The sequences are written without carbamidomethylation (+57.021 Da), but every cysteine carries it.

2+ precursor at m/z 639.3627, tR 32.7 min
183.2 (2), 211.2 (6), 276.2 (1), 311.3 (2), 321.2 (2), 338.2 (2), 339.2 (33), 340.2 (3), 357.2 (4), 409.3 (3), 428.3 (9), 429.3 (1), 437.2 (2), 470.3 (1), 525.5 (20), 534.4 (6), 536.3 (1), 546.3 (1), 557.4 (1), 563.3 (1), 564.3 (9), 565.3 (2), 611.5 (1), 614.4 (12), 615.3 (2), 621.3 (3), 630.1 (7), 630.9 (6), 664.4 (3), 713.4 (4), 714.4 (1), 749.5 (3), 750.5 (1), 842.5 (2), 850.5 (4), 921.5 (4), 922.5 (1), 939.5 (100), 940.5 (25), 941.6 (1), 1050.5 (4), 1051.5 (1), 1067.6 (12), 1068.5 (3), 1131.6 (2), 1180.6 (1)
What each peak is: 357.2: y3 | 428.3: y4 | 557.4: y5 | 614.4: y6 | 713.4: y7 | 939.5: y9 | 1067.6: y10 | 534.4: y10 2+ | 211.2: b2 | 339.2: b3 | 664.4: b6 | 850.5: b8 | 1131.6: b11 | 1050.5: y10-NH3 | 525.5: y10-H2O 2+ | 321.2: b3-H2O | 183.2: a2 | 311.3: a3 | 429.3: y4 isotope | 615.3: y6 isotope | 714.4: y7 isotope | 940.5: y9 isotope | 1051.5: y10-NH3 isotope | 1068.5: y10 isotope
Peptide candidates:
  PLQPEVGEAPLK: 0.99
Mods: none; Formula: C58H96N14O18; Bonds covered: 8 of 11; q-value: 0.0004; Precursor neutral mass: 1276.711 Da

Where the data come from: Sample conditions: run type: standard; material: synthetic tryptic peptide pool. The instrument was Orbitrap Fusion ETD, and the fragmentation method was CID. Fragment masses are of low resolution, good to about 0.5 m/z. No biological sample was used; the peptides were synthesised.